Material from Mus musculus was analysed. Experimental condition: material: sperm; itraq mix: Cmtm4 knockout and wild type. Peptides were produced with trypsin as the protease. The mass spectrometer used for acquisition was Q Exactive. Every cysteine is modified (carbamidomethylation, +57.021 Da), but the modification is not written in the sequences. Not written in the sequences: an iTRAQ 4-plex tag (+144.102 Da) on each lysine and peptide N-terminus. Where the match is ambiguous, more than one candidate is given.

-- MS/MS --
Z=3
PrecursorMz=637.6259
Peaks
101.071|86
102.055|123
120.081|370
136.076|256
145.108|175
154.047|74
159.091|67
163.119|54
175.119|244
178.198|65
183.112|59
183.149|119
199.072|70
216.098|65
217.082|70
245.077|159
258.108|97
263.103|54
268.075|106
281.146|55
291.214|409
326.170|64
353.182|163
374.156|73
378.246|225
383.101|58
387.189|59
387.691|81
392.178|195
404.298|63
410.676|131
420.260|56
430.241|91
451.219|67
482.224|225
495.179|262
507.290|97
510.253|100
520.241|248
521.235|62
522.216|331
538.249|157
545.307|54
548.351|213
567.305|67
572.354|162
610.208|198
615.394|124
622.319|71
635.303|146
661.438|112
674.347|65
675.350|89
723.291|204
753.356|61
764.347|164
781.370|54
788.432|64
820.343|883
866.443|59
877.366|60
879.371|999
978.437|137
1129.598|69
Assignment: MMDLEDVIPLDCCR, secure, 99%
Elemental formula: C75[13C]3H131N20[15N]O26S4 | Calculated mass: 1909.8528 Da | Precursor mass error: +1.6 ppm | Bond coverage: 10 of 13 | Protein: Ubiquitin carboxyl-terminal hydrolase 47 (Usp47, Q8BY87) | Measured neutral mass: 1909.856 Da
Peak labels:
879.371	b6
820.343	y6
522.216	b3
495.179	y3
175.119	y1
723.291	y5
610.208	y4
145.108	tag ion
764.347	b5
635.303	b4
978.437	b7
410.676	y6++
102.055	immonium E
326.170	PLD internal